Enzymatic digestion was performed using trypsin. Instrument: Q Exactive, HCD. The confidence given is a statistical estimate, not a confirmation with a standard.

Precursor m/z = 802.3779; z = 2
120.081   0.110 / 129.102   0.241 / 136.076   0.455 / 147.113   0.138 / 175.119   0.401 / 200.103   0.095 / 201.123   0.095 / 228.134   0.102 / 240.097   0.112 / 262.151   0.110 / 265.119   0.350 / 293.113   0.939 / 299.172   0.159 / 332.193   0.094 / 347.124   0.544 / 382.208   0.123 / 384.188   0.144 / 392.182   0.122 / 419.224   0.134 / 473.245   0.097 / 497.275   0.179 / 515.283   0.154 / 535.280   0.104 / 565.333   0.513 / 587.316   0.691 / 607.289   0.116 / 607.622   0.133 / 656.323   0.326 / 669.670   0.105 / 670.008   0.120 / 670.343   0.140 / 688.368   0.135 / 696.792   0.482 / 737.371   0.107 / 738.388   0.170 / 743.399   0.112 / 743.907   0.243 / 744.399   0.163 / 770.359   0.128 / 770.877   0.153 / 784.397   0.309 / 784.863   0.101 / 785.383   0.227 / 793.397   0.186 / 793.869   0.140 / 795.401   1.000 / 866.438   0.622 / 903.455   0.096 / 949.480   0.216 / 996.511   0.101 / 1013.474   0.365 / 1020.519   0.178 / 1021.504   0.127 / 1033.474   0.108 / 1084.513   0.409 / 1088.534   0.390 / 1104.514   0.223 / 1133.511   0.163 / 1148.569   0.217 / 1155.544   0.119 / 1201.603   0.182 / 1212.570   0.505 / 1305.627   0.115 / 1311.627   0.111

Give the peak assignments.
136.076 imm. Y; 175.119 y1; 200.103 internal-GAA; 228.134 internal-VGA; 262.151 y2; 265.119 a2; 293.113 b2; 299.172 internal-VGAA; 392.182 b3; 535.280 y5; 656.323 y13++; 793.869 p-NH3++; 795.401 y7; 866.438 y8; 949.480 y9-CH4SO; 1013.474 y9; 1020.519 y10-CH4SO; 1084.513 y10; 1148.569 y12-CH4SO; 1155.544 y11; 1212.570 y12; 1311.627 y13

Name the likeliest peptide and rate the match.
{"YEVGAAM(ox)APYSSVSR": "confident, 99%"}

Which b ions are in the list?
b2 and b3.

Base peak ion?
The identity of the m/z 795.401 peak is y7: the last 7 residues (PYSSVSR), charge 1+.

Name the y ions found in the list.
y1, y2, y5, y7, y8, y9, y10, y11, y12 and y13.